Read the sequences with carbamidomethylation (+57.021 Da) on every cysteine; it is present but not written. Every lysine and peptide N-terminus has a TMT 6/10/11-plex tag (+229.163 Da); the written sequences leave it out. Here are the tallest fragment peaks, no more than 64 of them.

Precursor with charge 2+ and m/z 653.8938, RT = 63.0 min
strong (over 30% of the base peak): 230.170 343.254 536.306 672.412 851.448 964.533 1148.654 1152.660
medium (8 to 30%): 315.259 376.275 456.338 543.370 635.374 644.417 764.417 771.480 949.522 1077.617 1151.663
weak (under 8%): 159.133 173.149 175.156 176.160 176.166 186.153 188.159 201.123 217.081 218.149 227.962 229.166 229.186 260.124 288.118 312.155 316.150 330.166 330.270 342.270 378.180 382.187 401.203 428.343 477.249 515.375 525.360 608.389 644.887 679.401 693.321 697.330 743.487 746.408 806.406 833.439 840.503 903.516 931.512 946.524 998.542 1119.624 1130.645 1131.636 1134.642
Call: LLSEVCK (prob. 0.99)
Monoisotopic mass: 1305.7732 Da
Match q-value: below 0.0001
Stretches of unproven order: none
Fragment ions: 230.170 is whole tag, 343.254 is b1, 672.412 is b4, 964.533 is y6, 851.448 is y5, 536.306 is y2, 315.259 is a1, 456.338 is b2, 635.374 is y3, 771.480 is b5, 376.275 is y1, 543.370 is b3, 644.417 is a4, 764.417 is y4, 931.512 is b6, 743.487 is a5, 428.343 is a2, 903.516 is a6, 515.375 is a3, 644.887 is parent-H2O(2+), 746.408 is y4-H2O, 330.166 is internal-LSE, 525.360 is b3-H2O, 312.155 is internal-LSE-H2O, 833.439 is y5-H2O, 201.123 is internal-LS, 316.150 is internal-SEV, 217.081 is internal-SE, 946.524 is y6-H2O

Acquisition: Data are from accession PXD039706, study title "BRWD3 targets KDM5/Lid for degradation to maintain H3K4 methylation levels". Species: Drosophila melanogaster. Recorded for this sample: material: embryos; time: 18-24 h after egg laying; extract: anti-HA immunoprecipitation; mixed conditions: BRWD3-HA IP and Oregon-R control IP, 3 replicates each. Proteins were proteolysed with trypsin. Instrument: Orbitrap Fusion (fragmentation by HCD).